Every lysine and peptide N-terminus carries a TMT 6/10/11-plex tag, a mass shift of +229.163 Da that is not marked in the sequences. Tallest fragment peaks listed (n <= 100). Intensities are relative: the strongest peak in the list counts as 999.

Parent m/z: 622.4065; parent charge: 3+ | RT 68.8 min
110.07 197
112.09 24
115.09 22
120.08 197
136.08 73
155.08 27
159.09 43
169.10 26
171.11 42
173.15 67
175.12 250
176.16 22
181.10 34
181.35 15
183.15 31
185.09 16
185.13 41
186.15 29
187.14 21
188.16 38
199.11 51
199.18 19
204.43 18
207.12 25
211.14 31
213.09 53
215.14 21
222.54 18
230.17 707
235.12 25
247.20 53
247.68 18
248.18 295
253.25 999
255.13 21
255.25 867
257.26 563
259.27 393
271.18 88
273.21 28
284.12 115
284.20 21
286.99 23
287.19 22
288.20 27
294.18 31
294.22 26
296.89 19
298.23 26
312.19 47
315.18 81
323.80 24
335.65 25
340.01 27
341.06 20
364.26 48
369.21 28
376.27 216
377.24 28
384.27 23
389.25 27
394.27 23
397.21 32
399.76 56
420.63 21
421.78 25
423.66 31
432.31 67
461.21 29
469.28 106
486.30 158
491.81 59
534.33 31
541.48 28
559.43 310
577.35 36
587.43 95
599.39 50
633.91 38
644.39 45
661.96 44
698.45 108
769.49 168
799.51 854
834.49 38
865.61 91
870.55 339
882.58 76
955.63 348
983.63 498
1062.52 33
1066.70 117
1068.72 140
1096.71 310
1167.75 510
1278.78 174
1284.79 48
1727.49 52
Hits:
1. KPDALIAVLPTLR: high, 99%
Formula: C81[13C]8H155N19[15N]2O21
Protein: Transmembrane protein (KIW84_072066, A0A9D4VL80)
Position in protein: 277-289
Precursor neutral mass: 1864.198 Da
Order taken from the database: P2-D3
Peak identities: y1 = 175.12 | y2 = 288.20 | y3 = 389.25 | y4 = 486.30 | y5 = 599.39 | y6 = 698.45 | y7 = 769.49 | y8 = 882.58 | y10 = 1066.70 | y12 = 1278.78 | b1 = 587.43 | b1^2 = 294.22 | b3 = 799.51 | b4 = 870.55 | b5 = 983.63 | b6 = 1096.71 | b7 = 1167.75 | b8^2 = 633.91 | y2-NH3 = 271.18 | y4-NH3 = 469.28 | a1 = 559.43 | a5 = 955.63 | a6 = 1068.72 | internal-PDA = 284.12 | internal-IAV = 284.20 | internal-LPT-H2O = 294.18 | internal-LPT = 312.19 | internal-PDAL = 397.21 | immonium R-NH3 = 112.09 | intact tag = 230.17

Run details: The origin of the sample is Lathyrus oleraceus subsp. oleraceus. Recorded for this sample: material: seed protein isolate. The proteins underwent trypsin digestion. Tandem mass spectra were obtained on Q Exactive.